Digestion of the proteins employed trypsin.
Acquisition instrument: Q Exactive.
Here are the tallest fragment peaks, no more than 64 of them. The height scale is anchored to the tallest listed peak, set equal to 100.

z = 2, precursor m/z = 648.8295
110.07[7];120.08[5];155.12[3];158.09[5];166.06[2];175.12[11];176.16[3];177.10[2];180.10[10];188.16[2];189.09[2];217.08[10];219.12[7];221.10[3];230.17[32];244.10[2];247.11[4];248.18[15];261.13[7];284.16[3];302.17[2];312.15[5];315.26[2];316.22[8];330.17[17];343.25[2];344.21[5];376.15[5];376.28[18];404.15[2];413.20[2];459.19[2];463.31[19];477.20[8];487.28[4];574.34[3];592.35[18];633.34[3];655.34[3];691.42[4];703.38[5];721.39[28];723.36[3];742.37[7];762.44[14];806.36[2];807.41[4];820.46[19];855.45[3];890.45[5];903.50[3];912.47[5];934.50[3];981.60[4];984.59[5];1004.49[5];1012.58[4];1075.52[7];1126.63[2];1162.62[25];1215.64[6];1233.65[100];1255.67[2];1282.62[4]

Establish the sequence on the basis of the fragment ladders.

The uncharged mass of the precursor at m/z 648.8295 (2+) is 1295.644 Da.

Beginning at water plus a proton (19.018), read the y ions from the C-terminus:
y1 376.28: +357.26 = K(+229.16)
y2 463.31: +87.03 = S
y3 592.35: +129.04 = E
y4 721.39: +129.04 = E
y5 820.46: +99.07 = V
From the end of the y ladder to the whole peptide (MH+): 476.19 = a gap, not read here

For the b series, read from the N-terminus and start from a proton (1.007):
b2 217.08: +216.07 = a gap that fits D + T, or E + S (order open)
b3 330.17: +113.09 = L/I
b4 477.20: +147.03 = M(+15.99)

Result: (216.07 Da)LM[+15.9949]VEESK[+229.1629], incomplete where a mass is shown. I and L are not distinguished.

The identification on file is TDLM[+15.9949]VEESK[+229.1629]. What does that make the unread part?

Gap 216.07 -> TD (216.075)
Whole peptide: calculated 1295.648 Da, measured 1295.644.

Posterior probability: 0.99
Matched peaks: 189.09 [a2+], 217.08 [b2+], 230.17 [tag ion], 302.17 [a3+], 312.15 [b3-H2O+], 330.17 [b3+], 376.15 [internal DLM[+15.9949]], 376.28 [y1+], 413.20 [b4-CH4SO+], 459.19 [b4-H2O+], 463.31 [y2+], 477.20 [b4+], 574.34 [y3-H2O+], 592.35 [y3+], 703.38 [y4-H2O+], 721.39 [y4+], 820.46 [y5+], 903.50 [y6-CH4SO+]